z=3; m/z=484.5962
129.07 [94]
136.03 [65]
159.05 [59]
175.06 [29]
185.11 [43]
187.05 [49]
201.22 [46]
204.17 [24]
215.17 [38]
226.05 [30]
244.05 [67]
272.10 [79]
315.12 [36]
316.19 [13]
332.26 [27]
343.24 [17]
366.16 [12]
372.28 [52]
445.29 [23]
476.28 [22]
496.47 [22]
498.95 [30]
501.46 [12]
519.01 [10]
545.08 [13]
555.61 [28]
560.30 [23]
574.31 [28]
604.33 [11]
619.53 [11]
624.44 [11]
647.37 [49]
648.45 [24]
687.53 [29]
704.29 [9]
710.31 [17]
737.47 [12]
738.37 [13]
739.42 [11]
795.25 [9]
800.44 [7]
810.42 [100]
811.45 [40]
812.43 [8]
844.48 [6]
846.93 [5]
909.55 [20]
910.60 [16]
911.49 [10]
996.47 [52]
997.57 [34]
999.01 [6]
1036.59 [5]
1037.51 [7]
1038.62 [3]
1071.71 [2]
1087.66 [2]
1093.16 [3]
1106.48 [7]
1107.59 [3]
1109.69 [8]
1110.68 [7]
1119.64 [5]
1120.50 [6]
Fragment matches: 204.17 = y2 +GK, 332.26 = y3 +K, 445.29 = y4 +I, 560.30 = y5 +D, 647.37 = y6 +S, 810.42 = y7 +Y, 909.55 = y8 +V, 996.47 = y9 +S, 498.95 = y9(2+), 1109.69 = y10 +I, 555.61 = y10(2+), 129.07 = b2 +AG, 244.05 = b3 +D, 343.24 = b4 +V, 1120.50 = b11, 226.05 = b3-18, 136.03 = immonium Y, 648.45 = y6 13C, 811.45 = y7 13C, 997.57 = y9 13C, 1110.68 = y10 13C
ID: AGDVISVYSDIKGK
Confidence in the match: confident
Competing matches: n/a
Modified residues: none
Chemical formula: C64H106N16O22
Calculated monoisotopic mass: 1450.7668 Da
Explained intensity: 49%
Source protein: tRNA (cytosine(72)-C(5))-methyltransferase NSUN6 (NSUN6, Q8TEA1)
Location: 144-157
Taxon: Homo sapiens

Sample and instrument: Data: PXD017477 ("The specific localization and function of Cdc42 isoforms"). Derived from Homo sapiens. Sample conditions: strain: HEK; material: cell lysate; extract: GFP-Trap immunoprecipitation, on-bead trypsin/LysC digest; time: 2 days after transfection. Proteins were subjected to digestion with trypsin. Peptides were fragmented with HCD and the spectra were recorded on Orbitrap Fusion. Expect fragment mass errors of up to 0.5 m/z.